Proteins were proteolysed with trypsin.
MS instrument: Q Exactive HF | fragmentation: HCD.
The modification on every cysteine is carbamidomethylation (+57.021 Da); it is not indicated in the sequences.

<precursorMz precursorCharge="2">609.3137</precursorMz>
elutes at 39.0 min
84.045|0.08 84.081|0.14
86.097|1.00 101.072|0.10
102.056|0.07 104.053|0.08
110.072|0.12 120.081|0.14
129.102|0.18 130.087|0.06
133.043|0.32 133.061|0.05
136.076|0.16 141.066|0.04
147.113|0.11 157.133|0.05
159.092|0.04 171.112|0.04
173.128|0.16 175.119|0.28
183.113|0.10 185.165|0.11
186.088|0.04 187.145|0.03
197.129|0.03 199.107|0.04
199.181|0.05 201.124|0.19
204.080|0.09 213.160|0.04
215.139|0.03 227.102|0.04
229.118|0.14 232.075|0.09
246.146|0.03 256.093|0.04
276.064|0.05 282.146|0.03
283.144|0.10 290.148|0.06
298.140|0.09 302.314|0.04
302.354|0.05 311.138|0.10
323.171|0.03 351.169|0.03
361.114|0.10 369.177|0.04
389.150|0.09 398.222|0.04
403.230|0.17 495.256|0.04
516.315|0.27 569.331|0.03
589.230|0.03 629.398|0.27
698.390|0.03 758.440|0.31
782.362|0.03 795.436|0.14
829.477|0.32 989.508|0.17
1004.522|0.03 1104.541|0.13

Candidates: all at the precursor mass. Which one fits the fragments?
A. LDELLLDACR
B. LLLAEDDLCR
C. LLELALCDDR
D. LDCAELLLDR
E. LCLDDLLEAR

Candidate D.

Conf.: 99%
Marked peaks: 175.119 y1 +R | 290.148 y2 +D | 403.230 y3 +L | 516.315 y4 +L | 629.398 y5 +L | 758.440 y6 +E | 829.477 y7 +A | 989.508 y8 +C | 495.256 y8++ | 1104.541 y9 +D | 229.118 b2 +LD | 389.150 b3 +C | 589.230 b5 +AE | 201.124 a2 | 204.080 internal-CA-CO | 232.075 internal-CA | 276.064 internal-DC | 84.045 immonium E-H2O | 86.097 immonium L/I | 102.056 immonium E | 133.043 immonium C(cam)